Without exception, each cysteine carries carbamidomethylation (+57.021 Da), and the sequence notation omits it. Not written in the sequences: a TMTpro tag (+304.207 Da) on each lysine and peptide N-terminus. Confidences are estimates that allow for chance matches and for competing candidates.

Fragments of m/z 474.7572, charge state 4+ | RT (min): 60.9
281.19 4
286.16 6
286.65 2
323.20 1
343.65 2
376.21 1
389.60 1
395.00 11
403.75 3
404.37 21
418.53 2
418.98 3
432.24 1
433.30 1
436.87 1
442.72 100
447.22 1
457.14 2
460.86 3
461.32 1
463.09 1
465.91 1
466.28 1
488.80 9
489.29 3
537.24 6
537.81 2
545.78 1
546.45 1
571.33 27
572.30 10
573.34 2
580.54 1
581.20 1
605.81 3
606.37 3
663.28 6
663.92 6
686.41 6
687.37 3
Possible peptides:
#1 TREDGLPHDPWLR (99%)
PTMs: only the fixed ones
Molecular formula: C78[13C]7H131N23[15N]2O24
Mass error: +1.2 ppm
Intensity explained: 68%
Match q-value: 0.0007
Species: Streptomyces formicae
Order not fixed by the main ion series: T1-L6, P7-H8, P10-R13
Explained peaks:
571.33,y4
286.16,y4^2
686.41,y5 +D
460.86,y7^2 +PH
488.80,b6^2
605.81,b8^2 +PH
442.72,b9^3 +D
395.00,b4-H2O^2
572.30,y4 13C
687.37,y5 13C

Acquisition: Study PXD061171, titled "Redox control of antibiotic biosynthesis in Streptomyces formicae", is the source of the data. Taxonomy: Streptomyces formicae. Experimental condition: material: whole-cell biomass; medium: SFM agar; time: 5 days growth. For digestion, trypsin was used. Note that the data were acquired on Orbitrap Eclipse with CID fragmentation. Fragment masses are of low resolution, good to about 0.5 m/z.